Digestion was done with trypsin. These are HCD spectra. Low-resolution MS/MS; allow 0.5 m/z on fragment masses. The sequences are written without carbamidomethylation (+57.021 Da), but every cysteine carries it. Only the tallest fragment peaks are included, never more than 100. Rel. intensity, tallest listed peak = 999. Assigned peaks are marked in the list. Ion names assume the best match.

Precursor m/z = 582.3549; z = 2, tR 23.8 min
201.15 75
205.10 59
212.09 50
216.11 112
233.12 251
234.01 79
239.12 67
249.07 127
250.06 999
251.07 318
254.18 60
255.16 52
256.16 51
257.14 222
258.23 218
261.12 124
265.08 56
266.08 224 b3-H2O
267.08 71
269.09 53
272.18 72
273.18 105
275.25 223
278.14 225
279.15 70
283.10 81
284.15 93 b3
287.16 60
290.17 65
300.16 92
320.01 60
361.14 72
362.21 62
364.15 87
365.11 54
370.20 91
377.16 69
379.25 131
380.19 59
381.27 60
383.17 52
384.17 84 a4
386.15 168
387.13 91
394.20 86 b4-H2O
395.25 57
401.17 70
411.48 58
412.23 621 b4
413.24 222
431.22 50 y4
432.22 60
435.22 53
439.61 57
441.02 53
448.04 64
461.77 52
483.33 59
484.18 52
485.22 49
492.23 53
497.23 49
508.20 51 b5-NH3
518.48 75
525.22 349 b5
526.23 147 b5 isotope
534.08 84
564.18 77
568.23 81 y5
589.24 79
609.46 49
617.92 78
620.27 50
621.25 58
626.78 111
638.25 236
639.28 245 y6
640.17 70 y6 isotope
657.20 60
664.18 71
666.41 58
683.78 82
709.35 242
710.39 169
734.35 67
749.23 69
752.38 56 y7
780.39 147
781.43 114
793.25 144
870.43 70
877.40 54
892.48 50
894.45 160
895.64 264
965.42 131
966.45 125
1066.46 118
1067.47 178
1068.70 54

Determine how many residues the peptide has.
Residues: 11.

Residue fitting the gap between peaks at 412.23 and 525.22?
Measured gap 112.99 versus residue mass 113.08: a match to leucine or isoleucine (L/I).

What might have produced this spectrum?
IGIQLAHAGRK
Conf.: 99%

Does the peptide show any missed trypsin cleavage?
The missed-cleavage count is 1, with no cut after R10.

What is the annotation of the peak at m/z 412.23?
The peak at m/z 412.23 belongs to b4, i.e. the first 4 residues (IGIQ), charge 1+.